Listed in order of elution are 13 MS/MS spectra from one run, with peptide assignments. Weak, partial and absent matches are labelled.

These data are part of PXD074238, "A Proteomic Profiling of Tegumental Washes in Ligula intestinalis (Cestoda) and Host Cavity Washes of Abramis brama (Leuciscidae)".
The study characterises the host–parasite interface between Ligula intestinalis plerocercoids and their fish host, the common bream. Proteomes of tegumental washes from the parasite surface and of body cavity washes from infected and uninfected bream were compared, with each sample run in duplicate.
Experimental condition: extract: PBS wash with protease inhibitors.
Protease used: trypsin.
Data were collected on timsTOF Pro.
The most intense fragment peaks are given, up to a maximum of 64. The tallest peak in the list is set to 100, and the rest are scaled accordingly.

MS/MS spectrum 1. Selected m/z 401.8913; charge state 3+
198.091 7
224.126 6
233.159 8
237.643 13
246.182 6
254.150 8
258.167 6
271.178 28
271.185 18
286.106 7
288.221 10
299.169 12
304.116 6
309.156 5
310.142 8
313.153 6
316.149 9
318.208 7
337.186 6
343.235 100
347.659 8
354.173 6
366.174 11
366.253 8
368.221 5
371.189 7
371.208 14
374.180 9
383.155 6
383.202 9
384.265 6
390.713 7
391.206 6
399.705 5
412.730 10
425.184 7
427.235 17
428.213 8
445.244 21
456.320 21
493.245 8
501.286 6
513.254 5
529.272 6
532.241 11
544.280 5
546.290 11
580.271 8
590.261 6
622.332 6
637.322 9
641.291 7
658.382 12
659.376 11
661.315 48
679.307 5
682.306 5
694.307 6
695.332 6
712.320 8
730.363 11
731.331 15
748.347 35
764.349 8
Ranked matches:
1) KQSTTDSIPVK (99%)
Modified residues: none; Formula: C51H90N14O19; Error: +1.2 ppm
Peak annotations:
198.091 7 ?
224.126 6 ?
233.159 8 ?
237.643 13 ?
246.182 6 y(2)
254.150 8 ?
258.167 6 ?
271.178 28 ?
271.185 18 ?
286.106 7 int. TDS-H2O
288.221 10 ?
299.169 12 ?
304.116 6 int. TDS
309.156 5 ?
310.142 8 ?
313.153 6 ?
316.149 9 int. DSI
318.208 7 ?
337.186 6 ?
343.235 100 y(3)
347.659 8 ?
354.173 6 ?
366.174 11 ?
366.253 8 ?
368.221 5 ?
371.189 7 ?
371.208 14 y(7)-H2O++
374.180 9 ?
383.155 6 ?
383.202 9 ?
384.265 6 ?
390.713 7 ?
391.206 6 ?
399.705 5 ?
412.730 10 ?
425.184 7 ?
427.235 17 b(4)-H2O
428.213 8 b(4)-NH3
445.244 21 b(4)
456.320 21 y(4)
493.245 8 ?
501.286 6 ?
513.254 5 ?
529.272 6 b(10)++
532.241 11 ?
544.280 5 ?
546.290 11 b(5)
580.271 8 ?
590.261 6 ?
622.332 6 ?
637.322 9 ?
641.291 7 ?
658.382 12 y(6)
659.376 11 ?
661.315 48 b(6)
679.307 5 ?
682.306 5 ?
694.307 6 ?
695.332 6 ?
712.320 8 ?
730.363 11 ?
731.331 15 b(7)-NH3
748.347 35 b(7)
764.349 8 ?

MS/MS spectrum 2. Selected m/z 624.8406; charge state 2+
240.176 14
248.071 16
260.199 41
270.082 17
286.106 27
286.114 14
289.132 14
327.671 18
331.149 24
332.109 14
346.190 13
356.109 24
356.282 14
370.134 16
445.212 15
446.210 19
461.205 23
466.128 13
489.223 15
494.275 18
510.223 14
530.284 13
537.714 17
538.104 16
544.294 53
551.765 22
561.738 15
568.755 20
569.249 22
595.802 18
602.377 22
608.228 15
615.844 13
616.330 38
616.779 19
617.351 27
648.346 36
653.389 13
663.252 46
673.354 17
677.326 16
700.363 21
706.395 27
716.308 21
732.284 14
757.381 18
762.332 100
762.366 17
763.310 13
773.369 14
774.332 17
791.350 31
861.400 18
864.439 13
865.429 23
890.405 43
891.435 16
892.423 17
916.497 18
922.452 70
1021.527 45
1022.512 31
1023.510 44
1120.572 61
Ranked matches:
1) KVVGC(cam)SC(cam)VVIK (99%)
Modified residues: carbamidomethylation on C5 and carbamidomethylation on C7; Formula: C53H97N15O15S2; Error: -5.1 ppm
Peak annotations:
240.176 14 ?
248.071 16 ?
260.199 41 y(2)
270.082 17 ?
286.106 27 ?
286.114 14 ?
289.132 14 ?
327.671 18 ?
331.149 24 ?
332.109 14 ?
346.190 13 ?
356.109 24 ?
356.282 14 ?
370.134 16 ?
445.212 15 ?
446.210 19 int. SC(cam)VV
461.205 23 ?
466.128 13 ?
489.223 15 ?
494.275 18 ?
510.223 14 ?
530.284 13 ?
537.714 17 ?
538.104 16 ?
544.294 53 b(5)
551.765 22 ?
561.738 15 ?
568.755 20 ?
569.249 22 ?
595.802 18 ?
602.377 22 ?
608.228 15 ?
615.844 13 precursor-H2O++
616.330 38 precursor-NH3++
616.779 19 ?
617.351 27 ?
648.346 36 ?
653.389 13 ?
663.252 46 ?
673.354 17 ?
677.326 16 ?
700.363 21 ?
706.395 27 ?
716.308 21 ?
732.284 14 ?
757.381 18 ?
762.332 100 ?
762.366 17 ?
763.310 13 ?
773.369 14 ?
774.332 17 b(7)-NH3
791.350 31 b(7)
861.400 18 ?
864.439 13 ?
865.429 23 y(7)
890.405 43 b(8)
891.435 16 ?
892.423 17 ?
916.497 18 ?
922.452 70 y(8)
1021.527 45 y(9)
1022.512 31 ?
1023.510 44 ?
1120.572 61 y(10)

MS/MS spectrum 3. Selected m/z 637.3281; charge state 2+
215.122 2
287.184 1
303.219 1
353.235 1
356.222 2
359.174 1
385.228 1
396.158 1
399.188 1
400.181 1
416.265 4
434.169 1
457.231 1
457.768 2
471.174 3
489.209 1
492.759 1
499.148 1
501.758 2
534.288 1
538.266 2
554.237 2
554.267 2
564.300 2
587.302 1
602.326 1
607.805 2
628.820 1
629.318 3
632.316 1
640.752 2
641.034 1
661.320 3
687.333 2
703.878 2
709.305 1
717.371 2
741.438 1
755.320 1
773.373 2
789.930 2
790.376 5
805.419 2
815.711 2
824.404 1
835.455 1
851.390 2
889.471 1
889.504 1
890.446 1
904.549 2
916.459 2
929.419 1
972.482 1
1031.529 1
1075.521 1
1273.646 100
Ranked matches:
1) VVWVEENDKR (90%)
Modified residues: none; Formula: C56H88N16O18; Error: -3.6 ppm
Peak annotations:
215.122 2 ?
287.184 1 ?
303.219 1 y(2)
353.235 1 ?
356.222 2 ?
359.174 1 ?
385.228 1 b(3)
396.158 1 ?
399.188 1 ?
400.181 1 ?
416.265 4 ?
434.169 1 ?
457.231 1 ?
457.768 2 ?
471.174 3 ?
489.209 1 ?
492.759 1 ?
499.148 1 ?
501.758 2 ?
534.288 1 ?
538.266 2 y(8)++
554.237 2 ?
554.267 2 ?
564.300 2 ?
587.302 1 ?
602.326 1 ?
607.805 2 ?
628.820 1 precursor-NH3++
629.318 3 ?
632.316 1 ?
640.752 2 ?
641.034 1 ?
661.320 3 y(5)
687.333 2 ?
703.878 2 ?
709.305 1 ?
717.371 2 ?
741.438 1 ?
755.320 1 ?
773.373 2 ?
789.930 2 ?
790.376 5 y(6)
805.419 2 ?
815.711 2 ?
824.404 1 ?
835.455 1 ?
851.390 2 ?
889.471 1 ?
889.504 1 ?
890.446 1 ?
904.549 2 ?
916.459 2 ?
929.419 1 ?
972.482 1 ?
1031.529 1 ?
1075.521 1 y(8)
1273.646 100 ?

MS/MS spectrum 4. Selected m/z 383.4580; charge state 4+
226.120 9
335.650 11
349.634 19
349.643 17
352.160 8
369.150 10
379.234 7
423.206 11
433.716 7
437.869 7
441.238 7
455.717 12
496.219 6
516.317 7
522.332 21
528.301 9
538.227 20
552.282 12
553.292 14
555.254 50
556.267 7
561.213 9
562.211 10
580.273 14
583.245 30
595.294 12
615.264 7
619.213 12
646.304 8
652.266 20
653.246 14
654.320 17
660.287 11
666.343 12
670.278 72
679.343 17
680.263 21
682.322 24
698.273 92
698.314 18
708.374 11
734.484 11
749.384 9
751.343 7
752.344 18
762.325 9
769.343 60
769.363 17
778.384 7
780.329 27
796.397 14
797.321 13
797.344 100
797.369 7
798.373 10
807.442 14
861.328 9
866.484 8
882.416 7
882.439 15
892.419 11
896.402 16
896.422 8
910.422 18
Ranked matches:
1) VDSKDDHVIVYLK (90%)
Modified residues: none; Formula: C69H111N17O22; Error: -4.0 ppm
Peak annotations:
226.120 9 ?
335.650 11 ?
349.634 19 ?
349.643 17 ?
352.160 8 ?
369.150 10 ?
379.234 7 ?
423.206 11 ?
433.716 7 ?
437.869 7 ?
441.238 7 ?
455.717 12 ?
496.219 6 ?
516.317 7 ?
522.332 21 y(4)
528.301 9 ?
538.227 20 ?
552.282 12 ?
553.292 14 ?
555.254 50 ?
556.267 7 ?
561.213 9 ?
562.211 10 ?
580.273 14 ?
583.245 30 ?
595.294 12 ?
615.264 7 ?
619.213 12 ?
646.304 8 ?
652.266 20 ?
653.246 14 ?
654.320 17 ?
660.287 11 b(6)
666.343 12 ?
670.278 72 ?
679.343 17 ?
680.263 21 ?
682.322 24 ?
698.273 92 ?
698.314 18 ?
708.374 11 ?
734.484 11 y(6)
749.384 9 ?
751.343 7 ?
752.344 18 ?
762.325 9 ?
769.343 60 ?
769.363 17 ?
778.384 7 ?
780.329 27 b(7)-NH3
796.397 14 ?
797.321 13 ?
797.344 100 b(7)
797.369 7 ?
798.373 10 ?
807.442 14 ?
861.328 9 ?
866.484 8 ?
882.416 7 ?
882.439 15 ?
892.419 11 ?
896.402 16 b(8)
896.422 8 ?
910.422 18 ?

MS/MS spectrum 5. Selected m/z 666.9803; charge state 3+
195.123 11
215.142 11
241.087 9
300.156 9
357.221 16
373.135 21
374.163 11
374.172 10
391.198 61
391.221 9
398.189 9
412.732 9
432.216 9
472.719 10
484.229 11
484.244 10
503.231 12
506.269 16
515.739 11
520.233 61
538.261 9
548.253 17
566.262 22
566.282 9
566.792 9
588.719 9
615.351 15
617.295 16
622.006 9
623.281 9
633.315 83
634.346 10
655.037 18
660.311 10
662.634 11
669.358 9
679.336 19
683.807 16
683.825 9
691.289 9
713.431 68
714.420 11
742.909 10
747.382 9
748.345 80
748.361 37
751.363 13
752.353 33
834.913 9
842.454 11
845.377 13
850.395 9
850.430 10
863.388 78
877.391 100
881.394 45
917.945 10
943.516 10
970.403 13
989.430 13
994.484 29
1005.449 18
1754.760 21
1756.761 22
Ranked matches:
1) ELEGHISDLQEDLESER (98%)
Modified residues: none; Formula: C82H131N23O35; Error: +0.6 ppm
Peak annotations:
195.123 11 ?
215.142 11 a(2)
241.087 9 ?
300.156 9 int. LEG
357.221 16 ?
373.135 21 int. QED
374.163 11 y(3)-NH3
374.172 10 ?
391.198 61 y(3)
391.221 9 ?
398.189 9 ?
412.732 9 ?
432.216 9 ?
472.719 10 ?
484.229 11 ?
484.244 10 ?
503.231 12 y(8)++
506.269 16 ?
515.739 11 ?
520.233 61 y(4)
538.261 9 a(5)
548.253 17 b(5)-H2O
566.262 22 b(5)
566.282 9 ?
566.792 9 ?
588.719 9 ?
615.351 15 ?
617.295 16 y(10)++
622.006 9 ?
623.281 9 ?
633.315 83 y(5)
634.346 10 ?
655.037 18 ?
660.311 10 ?
662.634 11 ?
669.358 9 ?
679.336 19 b(6)
683.807 16 b(12)++
683.825 9 ?
691.289 9 ?
713.431 68 ?
714.420 11 ?
742.909 10 ?
747.382 9 ?
748.345 80 y(6)
748.361 37 b(7)-H2O
751.363 13 ?
752.353 33 ?
834.913 9 ?
842.454 11 ?
845.377 13 ?
850.395 9 ?
850.430 10 ?
863.388 78 b(8)-H2O
877.391 100 y(7)
881.394 45 b(8)
917.945 10 ?
943.516 10 ?
970.403 13 ?
989.430 13 ?
994.484 29 b(9)
1005.449 18 y(8)
1754.760 21 ?
1756.761 22 ?

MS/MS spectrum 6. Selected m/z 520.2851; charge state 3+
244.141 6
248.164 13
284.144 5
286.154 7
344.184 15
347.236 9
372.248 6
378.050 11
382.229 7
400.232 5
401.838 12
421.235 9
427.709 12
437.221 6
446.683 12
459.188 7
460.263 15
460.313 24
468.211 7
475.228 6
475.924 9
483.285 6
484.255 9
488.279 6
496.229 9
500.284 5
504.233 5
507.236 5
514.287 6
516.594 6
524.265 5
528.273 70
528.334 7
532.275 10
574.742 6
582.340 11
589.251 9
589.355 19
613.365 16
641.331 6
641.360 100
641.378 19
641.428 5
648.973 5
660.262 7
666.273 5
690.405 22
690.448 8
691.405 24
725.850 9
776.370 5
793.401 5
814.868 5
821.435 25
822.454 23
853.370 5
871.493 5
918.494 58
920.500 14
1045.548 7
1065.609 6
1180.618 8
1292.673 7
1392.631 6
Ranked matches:
1) ERLELPMTEIVTK (99%)
Modified residues: none; Formula: C68H119N17O22S; Error: -6.5 ppm
Peak annotations:
244.141 6 ?
248.164 13 y(2)
284.144 5 ?
286.154 7 b(2)
344.184 15 int. TEI
347.236 9 ?
372.248 6 ?
378.050 11 ?
382.229 7 ?
400.232 5 ?
401.838 12 ?
421.235 9 ?
427.709 12 ?
437.221 6 ?
446.683 12 ?
459.188 7 int. PMTE
460.263 15 ?
460.313 24 y(4)
468.211 7 ?
475.228 6 ?
475.924 9 ?
483.285 6 ?
484.255 9 ?
488.279 6 ?
496.229 9 ?
500.284 5 a(4)
504.233 5 ?
507.236 5 ?
514.287 6 precursor-H2O+++
516.594 6 ?
524.265 5 ?
528.273 70 b(4)
528.334 7 ?
532.275 10 ?
574.742 6 ?
582.340 11 ?
589.251 9 ?
589.355 19 y(5)
613.365 16 a(5)
641.331 6 ?
641.360 100 b(5)
641.378 19 ?
641.428 5 ?
648.973 5 ?
660.262 7 ?
666.273 5 ?
690.405 22 y(6)
690.448 8 ?
691.405 24 ?
725.850 9 ?
776.370 5 ?
793.401 5 ?
814.868 5 ?
821.435 25 y(7)
822.454 23 ?
853.370 5 ?
871.493 5 ?
918.494 58 y(8)
920.500 14 ?
1045.548 7 ?
1065.609 6 ?
1180.618 8 ?
1292.673 7 ?
1392.631 6 ?

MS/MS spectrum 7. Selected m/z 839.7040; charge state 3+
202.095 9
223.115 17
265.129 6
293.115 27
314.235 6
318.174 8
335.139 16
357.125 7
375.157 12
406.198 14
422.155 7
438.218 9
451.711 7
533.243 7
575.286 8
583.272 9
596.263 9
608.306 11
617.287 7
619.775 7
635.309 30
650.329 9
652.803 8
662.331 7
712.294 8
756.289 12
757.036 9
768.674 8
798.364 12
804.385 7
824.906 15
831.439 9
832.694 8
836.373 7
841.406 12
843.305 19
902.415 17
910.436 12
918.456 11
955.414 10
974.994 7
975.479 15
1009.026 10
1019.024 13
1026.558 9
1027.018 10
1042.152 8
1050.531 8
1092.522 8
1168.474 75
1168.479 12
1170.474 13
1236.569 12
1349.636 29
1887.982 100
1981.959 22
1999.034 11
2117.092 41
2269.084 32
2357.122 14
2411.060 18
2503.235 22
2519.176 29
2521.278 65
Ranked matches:
1) MHSINGYVYGNLPDLSMC(cam)M(ox)GNK (50%)
2) MHSINGYVYGNLPDLSM(ox)C(cam)MGNK (40%)
The fragments leave the site open.
Peak annotations (best match):
202.095 9 ?
223.115 17 ?
265.129 6 ?
293.115 27 ?
314.235 6 ?
318.174 8 y(3)
335.139 16 ?
357.125 7 ?
375.157 12 ?
406.198 14 ?
422.155 7 y(7)++
438.218 9 ?
451.711 7 b(8)++
533.243 7 b(9)++
575.286 8 ?
583.272 9 b(5)
596.263 9 ?
608.306 11 ?
617.287 7 ?
619.775 7 ?
635.309 30 ?
650.329 9 ?
652.803 8 ?
662.331 7 ?
712.294 8 ?
756.289 12 y(6)
757.036 9 ?
768.674 8 ?
798.364 12 ?
804.385 7 ?
824.906 15 ?
831.439 9 ?
832.694 8 ?
836.373 7 ?
841.406 12 ?
843.305 19 y(7)
902.415 17 b(8)
910.436 12 ?
918.456 11 ?
955.414 10 ?
974.994 7 ?
975.479 15 ?
1009.026 10 ?
1019.024 13 ?
1026.558 9 ?
1027.018 10 ?
1042.152 8 ?
1050.531 8 ?
1092.522 8 ?
1168.474 75 ?
1168.479 12 y(10)
1170.474 13 ?
1236.569 12 b(11)
1349.636 29 b(12)
1887.982 100 ?
1981.959 22 ?
1999.034 11 ?
2117.092 41 ?
2269.084 32 ?
2357.122 14 ?
2411.060 18 ?
2503.235 22 ?
2519.176 29 ?
2521.278 65 ?

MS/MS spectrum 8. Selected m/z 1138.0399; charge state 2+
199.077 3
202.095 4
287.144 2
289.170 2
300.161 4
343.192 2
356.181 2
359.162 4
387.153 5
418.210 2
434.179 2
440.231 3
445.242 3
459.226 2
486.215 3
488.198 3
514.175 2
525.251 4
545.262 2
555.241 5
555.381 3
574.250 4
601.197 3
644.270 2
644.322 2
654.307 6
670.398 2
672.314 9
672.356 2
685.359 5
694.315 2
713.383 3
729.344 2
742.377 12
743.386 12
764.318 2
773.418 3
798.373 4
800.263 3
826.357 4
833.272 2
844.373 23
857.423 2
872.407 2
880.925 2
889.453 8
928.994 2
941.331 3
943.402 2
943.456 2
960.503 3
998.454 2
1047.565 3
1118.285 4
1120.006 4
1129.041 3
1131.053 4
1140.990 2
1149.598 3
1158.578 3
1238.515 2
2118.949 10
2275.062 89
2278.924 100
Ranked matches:
1) VGEAESVGDPGMVSAFGPGLEGGR (90%)
Modified residues: none; Formula: C96H151N27O35S; Error: +2.9 ppm
Peak annotations:
199.077 3 ?
202.095 4 ?
287.144 2 ?
289.170 2 ?
300.161 4 ?
343.192 2 ?
356.181 2 ?
359.162 4 ?
387.153 5 int. GEAE
418.210 2 y(4)
434.179 2 ?
440.231 3 ?
445.242 3 ?
459.226 2 ?
486.215 3 b(5)
488.198 3 ?
514.175 2 ?
525.251 4 ?
545.262 2 ?
555.241 5 b(6)-H2O
555.381 3 ?
574.250 4 ?
601.197 3 ?
644.270 2 ?
644.322 2 a(7)
654.307 6 b(7)-H2O
670.398 2 ?
672.314 9 b(7)
672.356 2 ?
685.359 5 y(7)
694.315 2 ?
713.383 3 ?
729.344 2 b(8)
742.377 12 y(8)
743.386 12 ?
764.318 2 ?
773.418 3 ?
798.373 4 ?
800.263 3 ?
826.357 4 b(9)-H2O
833.272 2 ?
844.373 23 b(9)
857.423 2 ?
872.407 2 ?
880.925 2 ?
889.453 8 y(9)
928.994 2 ?
941.331 3 ?
943.402 2 ?
943.456 2 y(10)-NH3
960.503 3 y(10)
998.454 2 b(11)
1047.565 3 ?
1118.285 4 ?
1120.006 4 ?
1129.041 3 precursor-H2O++
1131.053 4 ?
1140.990 2 ?
1149.598 3 ?
1158.578 3 ?
1238.515 2 ?
2118.949 10 y(22)
2275.062 89 precursor
2278.924 100 ?

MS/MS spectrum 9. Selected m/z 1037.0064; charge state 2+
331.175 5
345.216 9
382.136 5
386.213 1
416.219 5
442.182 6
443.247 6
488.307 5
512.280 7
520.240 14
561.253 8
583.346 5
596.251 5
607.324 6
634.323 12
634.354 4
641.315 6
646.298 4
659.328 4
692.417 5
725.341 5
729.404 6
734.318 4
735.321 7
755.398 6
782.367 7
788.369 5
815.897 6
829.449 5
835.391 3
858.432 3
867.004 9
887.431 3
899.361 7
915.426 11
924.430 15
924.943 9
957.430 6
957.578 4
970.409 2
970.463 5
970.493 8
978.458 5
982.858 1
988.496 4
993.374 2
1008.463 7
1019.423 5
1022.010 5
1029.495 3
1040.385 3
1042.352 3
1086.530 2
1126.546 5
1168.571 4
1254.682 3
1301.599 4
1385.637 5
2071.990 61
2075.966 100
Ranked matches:
1) ILSESEIDTHLMALTERD (90%)
Modified residues: none; Formula: C87H145N23O33S; Error: -5.5 ppm
Peak annotations:
331.175 5 ?
345.216 9 ?
382.136 5 ?
386.213 1 ?
416.219 5 ?
442.182 6 ?
443.247 6 b(4)
488.307 5 ?
512.280 7 b(5)-H2O
520.240 14 y(4)
561.253 8 ?
583.346 5 ?
596.251 5 ?
607.324 6 ?
634.323 12 ?
634.354 4 ?
641.315 6 b(6)-H2O
646.298 4 ?
659.328 4 b(6)
692.417 5 ?
725.341 5 ?
729.404 6 ?
734.318 4 ?
735.321 7 ?
755.398 6 ?
782.367 7 ?
788.369 5 ?
815.897 6 y(14)++
829.449 5 ?
835.391 3 y(7)
858.432 3 ?
867.004 9 ?
887.431 3 b(8)
899.361 7 ?
915.426 11 y(16)-NH3++
924.430 15 ?
924.943 9 ?
957.430 6 ?
957.578 4 ?
970.409 2 ?
970.463 5 b(9)-H2O
970.493 8 b(17)++
978.458 5 ?
982.858 1 ?
988.496 4 b(9)
993.374 2 ?
1008.463 7 ?
1019.423 5 ?
1022.010 5 ?
1029.495 3 ?
1040.385 3 ?
1042.352 3 ?
1086.530 2 ?
1126.546 5 ?
1168.571 4 y(10)-H2O
1254.682 3 ?
1301.599 4 y(11)
1385.637 5 ?
2071.990 61 ?
2075.966 100 ?

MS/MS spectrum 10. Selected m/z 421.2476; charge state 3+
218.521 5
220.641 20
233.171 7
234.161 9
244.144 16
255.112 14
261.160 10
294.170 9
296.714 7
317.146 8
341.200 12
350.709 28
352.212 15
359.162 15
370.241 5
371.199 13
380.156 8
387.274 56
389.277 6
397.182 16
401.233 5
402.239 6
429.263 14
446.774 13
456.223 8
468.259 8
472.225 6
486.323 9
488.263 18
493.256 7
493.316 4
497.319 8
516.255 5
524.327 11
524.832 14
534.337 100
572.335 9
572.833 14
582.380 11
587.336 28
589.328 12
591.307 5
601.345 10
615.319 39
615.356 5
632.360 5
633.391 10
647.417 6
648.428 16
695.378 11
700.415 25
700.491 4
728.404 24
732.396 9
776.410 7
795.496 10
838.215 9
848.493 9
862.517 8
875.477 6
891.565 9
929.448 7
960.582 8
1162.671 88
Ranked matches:
1) VDRPFLFLVR (99%)
Modified residues: none; Formula: C61H96N16O13; Error: -10.5 ppm
Peak annotations:
218.521 5 ?
220.641 20 ?
233.171 7 ?
234.161 9 ?
244.144 16 ?
255.112 14 ?
261.160 10 int. FL
294.170 9 ?
296.714 7 ?
317.146 8 ?
341.200 12 ?
350.709 28 ?
352.212 15 ?
359.162 15 ?
370.241 5 y(3)-NH3
371.199 13 b(3)
380.156 8 ?
387.274 56 y(3)
389.277 6 ?
397.182 16 ?
401.233 5 ?
402.239 6 ?
429.263 14 ?
446.774 13 ?
456.223 8 ?
468.259 8 b(4)
472.225 6 ?
486.323 9 ?
488.263 18 ?
493.256 7 ?
493.316 4 ?
497.319 8 ?
516.255 5 int. DRPF
524.327 11 y(8)++
524.832 14 y(8)++ 13C
534.337 100 y(4)
572.335 9 ?
572.833 14 y(9)-H2O++
582.380 11 ?
587.336 28 ?
589.328 12 ?
591.307 5 ?
601.345 10 ?
615.319 39 b(5)
615.356 5 ?
632.360 5 ?
633.391 10 ?
647.417 6 y(5)
648.428 16 ?
695.378 11 ?
700.415 25 a(6)
700.491 4 ?
728.404 24 b(6)
732.396 9 ?
776.410 7 ?
795.496 10 ?
838.215 9 ?
848.493 9 ?
862.517 8 ?
875.477 6 b(7)
891.565 9 ?
929.448 7 ?
960.582 8 ?
1162.671 88 y(9)

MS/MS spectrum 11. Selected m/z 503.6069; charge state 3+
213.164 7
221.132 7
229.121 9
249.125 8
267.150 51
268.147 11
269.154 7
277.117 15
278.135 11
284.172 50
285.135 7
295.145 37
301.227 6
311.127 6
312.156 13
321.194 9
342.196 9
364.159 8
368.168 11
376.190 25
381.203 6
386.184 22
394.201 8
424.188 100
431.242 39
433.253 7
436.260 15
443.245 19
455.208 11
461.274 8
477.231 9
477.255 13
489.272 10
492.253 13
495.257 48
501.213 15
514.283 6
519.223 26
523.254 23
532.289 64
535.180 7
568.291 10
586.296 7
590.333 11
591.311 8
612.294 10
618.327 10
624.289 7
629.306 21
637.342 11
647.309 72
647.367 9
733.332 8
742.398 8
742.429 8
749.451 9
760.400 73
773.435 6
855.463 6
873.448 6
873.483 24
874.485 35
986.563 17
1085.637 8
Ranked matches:
1) FFEVILIDTFHK (99%)
Modified residues: none; Formula: C75H109N15O18; Error: -5.7 ppm
Peak annotations:
213.164 7 ?
221.132 7 ?
229.121 9 int. EV
249.125 8 int. TF
267.150 51 a(2)
268.147 11 ?
269.154 7 ?
277.117 15 int. FE
278.135 11 ?
284.172 50 y(2)
285.135 7 int. FH
295.145 37 b(2)
301.227 6 ?
311.127 6 ?
312.156 13 ?
321.194 9 ?
342.196 9 ?
364.159 8 ?
368.168 11 ?
376.190 25 int. FEV
381.203 6 ?
386.184 22 int. TFH
394.201 8 ?
424.188 100 b(3)
431.242 39 y(3)
433.253 7 ?
436.260 15 ?
443.245 19 ?
455.208 11 ?
461.274 8 ?
477.231 9 ?
477.255 13 ?
489.272 10 int. FEVI
492.253 13 ?
495.257 48 ?
501.213 15 int. DTFH
514.283 6 y(4)-H2O
519.223 26 ?
523.254 23 b(4)
532.289 64 y(4)
535.180 7 ?
568.291 10 ?
586.296 7 ?
590.333 11 ?
591.311 8 ?
612.294 10 ?
618.327 10 b(5)-H2O
624.289 7 ?
629.306 21 y(5)-H2O
637.342 11 ?
647.309 72 y(5)
647.367 9 ?
733.332 8 ?
742.398 8 ?
742.429 8 ?
749.451 9 ?
760.400 73 y(6)
773.435 6 ?
855.463 6 ?
873.448 6 ?
873.483 24 y(7)
874.485 35 ?
986.563 17 y(8)
1085.637 8 y(9)

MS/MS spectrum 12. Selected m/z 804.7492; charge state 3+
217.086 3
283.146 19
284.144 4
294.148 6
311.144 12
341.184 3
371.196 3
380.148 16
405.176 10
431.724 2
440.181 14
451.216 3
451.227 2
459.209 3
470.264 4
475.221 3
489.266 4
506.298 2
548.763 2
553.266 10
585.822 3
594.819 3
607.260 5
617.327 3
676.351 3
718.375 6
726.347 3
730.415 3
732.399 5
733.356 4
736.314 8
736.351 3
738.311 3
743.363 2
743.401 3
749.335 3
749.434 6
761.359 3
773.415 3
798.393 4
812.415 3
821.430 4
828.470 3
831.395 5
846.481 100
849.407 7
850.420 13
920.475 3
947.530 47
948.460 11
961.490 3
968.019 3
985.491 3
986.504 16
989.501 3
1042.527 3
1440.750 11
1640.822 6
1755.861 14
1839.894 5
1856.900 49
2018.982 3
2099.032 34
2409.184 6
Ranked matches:
1) SEYVQEIVFEKLTPGSVIAFR (90%)
Modified residues: none; Formula: C112H174N26O33; Error: -19.8 ppm
Peak annotations:
217.086 3 b(2)
283.146 19 ?
284.144 4 ?
294.148 6 ?
311.144 12 ?
341.184 3 int. PGSV
371.196 3 ?
380.148 16 b(3)
405.176 10 ?
431.724 2 ?
440.181 14 ?
451.216 3 ?
451.227 2 ?
459.209 3 ?
470.264 4 int. VQEI
475.221 3 ?
489.266 4 ?
506.298 2 ?
548.763 2 ?
553.266 10 ?
585.822 3 ?
594.819 3 ?
607.260 5 b(5)
617.327 3 ?
676.351 3 ?
718.375 6 ?
726.347 3 ?
730.415 3 ?
732.399 5 y(7)-NH3
733.356 4 ?
736.314 8 b(6)
736.351 3 ?
738.311 3 ?
743.363 2 ?
743.401 3 ?
749.335 3 ?
749.434 6 y(7)
761.359 3 ?
773.415 3 ?
798.393 4 ?
812.415 3 ?
821.430 4 ?
828.470 3 y(8)-H2O
831.395 5 b(7)-H2O
846.481 100 y(8)
849.407 7 b(7)
850.420 13 ?
920.475 3 a(8)
947.530 47 y(9)
948.460 11 b(8)
961.490 3 ?
968.019 3 ?
985.491 3 ?
986.504 16 ?
989.501 3 ?
1042.527 3 ?
1440.750 11 ?
1640.822 6 ?
1755.861 14 ?
1839.894 5 ?
1856.900 49 ?
2018.982 3 ?
2099.032 34 ?
2409.184 6 ?
Further peaks fit a co-eluting peptide: YFEITDEAPFVHYLSTFTTK, 3+, precursor 803.72. Ions: b(3) 440.181, b(4) 553.266, y(12) 1440.750, y(14) 1640.822, y(15) 1755.861, y(16) 1856.900, y(18) 2099.032

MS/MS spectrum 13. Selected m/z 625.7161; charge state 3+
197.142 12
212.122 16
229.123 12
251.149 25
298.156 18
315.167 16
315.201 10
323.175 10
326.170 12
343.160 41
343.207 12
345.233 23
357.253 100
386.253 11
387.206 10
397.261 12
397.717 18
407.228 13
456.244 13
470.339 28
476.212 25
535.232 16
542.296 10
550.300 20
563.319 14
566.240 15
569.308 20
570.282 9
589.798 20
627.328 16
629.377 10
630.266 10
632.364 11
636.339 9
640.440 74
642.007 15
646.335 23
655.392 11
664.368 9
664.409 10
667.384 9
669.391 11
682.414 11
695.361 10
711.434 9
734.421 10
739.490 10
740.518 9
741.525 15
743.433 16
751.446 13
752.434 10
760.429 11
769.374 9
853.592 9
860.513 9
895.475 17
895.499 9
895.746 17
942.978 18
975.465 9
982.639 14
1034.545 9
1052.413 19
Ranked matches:
1) DLNLPVVGSQIVGLIPLK (90%)
Modified residues: none; Formula: C87H151N21O24; Error: +1.3 ppm
Peak annotations:
197.142 12 ?
212.122 16 ?
229.123 12 b(2)
251.149 25 ?
298.156 18 ?
315.167 16 a(3)
315.201 10 ?
323.175 10 ?
326.170 12 ?
343.160 41 b(3)
343.207 12 ?
345.233 23 ?
357.253 100 y(3)
386.253 11 ?
387.206 10 ?
397.261 12 ?
397.717 18 ?
407.228 13 ?
456.244 13 b(4)
470.339 28 y(4)
476.212 25 ?
535.232 16 ?
542.296 10 ?
550.300 20 ?
563.319 14 ?
566.240 15 ?
569.308 20 ?
570.282 9 ?
589.798 20 ?
627.328 16 ?
629.377 10 ?
630.266 10 ?
632.364 11 ?
636.339 9 ?
640.440 74 y(6)
642.007 15 ?
646.335 23 ?
655.392 11 ?
664.368 9 ?
664.409 10 ?
667.384 9 ?
669.391 11 ?
682.414 11 ?
695.361 10 ?
711.434 9 ?
734.421 10 b(7)-NH3
739.490 10 ?
740.518 9 ?
741.525 15 ?
743.433 16 ?
751.446 13 b(7)
752.434 10 ?
760.429 11 ?
769.374 9 ?
853.592 9 ?
860.513 9 ?
895.475 17 ?
895.499 9 b(9)
895.746 17 ?
942.978 18 ?
975.465 9 ?
982.639 14 ?
1034.545 9 ?
1052.413 19 ?